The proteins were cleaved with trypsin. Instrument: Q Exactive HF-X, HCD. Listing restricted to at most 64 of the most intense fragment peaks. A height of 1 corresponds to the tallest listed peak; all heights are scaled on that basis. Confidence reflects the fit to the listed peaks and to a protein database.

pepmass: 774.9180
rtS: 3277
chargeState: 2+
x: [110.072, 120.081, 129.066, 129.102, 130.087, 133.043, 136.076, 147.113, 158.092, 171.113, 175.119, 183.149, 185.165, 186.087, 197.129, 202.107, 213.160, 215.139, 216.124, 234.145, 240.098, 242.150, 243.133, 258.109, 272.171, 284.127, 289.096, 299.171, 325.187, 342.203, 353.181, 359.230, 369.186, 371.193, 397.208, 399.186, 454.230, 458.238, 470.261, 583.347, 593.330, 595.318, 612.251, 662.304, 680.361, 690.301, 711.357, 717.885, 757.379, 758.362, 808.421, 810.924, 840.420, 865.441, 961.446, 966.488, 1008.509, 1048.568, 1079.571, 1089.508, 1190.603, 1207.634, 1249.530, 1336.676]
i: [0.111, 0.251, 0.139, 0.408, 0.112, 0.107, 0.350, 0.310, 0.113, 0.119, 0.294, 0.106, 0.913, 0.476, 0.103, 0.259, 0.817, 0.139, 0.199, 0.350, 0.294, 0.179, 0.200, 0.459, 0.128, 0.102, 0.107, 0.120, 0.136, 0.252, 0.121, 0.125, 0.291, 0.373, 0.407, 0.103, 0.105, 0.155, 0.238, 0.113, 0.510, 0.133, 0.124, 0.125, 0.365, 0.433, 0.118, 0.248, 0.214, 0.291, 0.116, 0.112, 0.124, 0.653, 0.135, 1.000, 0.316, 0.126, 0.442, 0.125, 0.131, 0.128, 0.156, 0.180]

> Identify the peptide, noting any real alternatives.
VLEQLTGQSPVYSK
How sure: 99%

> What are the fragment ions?
- y9, 966.488
- a2, 185.165
- b2, 213.160
- y8, 865.441
- y5, 593.330
- internal-GQ, 186.087
- internal-EQ, 258.109
- y10, 1079.571
- y1-H2O, 129.102
- y3, 397.208
- internal-LEQ, 371.193
- y6, 680.361
- y2, 234.145
- immonium Y, 136.076
- y1, 147.113
- internal-EQ-H2O, 240.098
- b3, 342.203
- b4, 470.261
- internal-LE, 243.133
- y12, 1336.676
- internal-QL, 242.150
- internal-LT, 215.139
- y11-H2O^2+, 595.318
- y11-NH3, 1190.603
- y11, 1207.634
- internal-LEQ-H2O, 353.181
- y7, 808.421
- b5, 583.347
- internal-GQ-CO, 158.092
- y1-NH3, 130.087
- internal-PV, 197.129

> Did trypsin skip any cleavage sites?
There are none.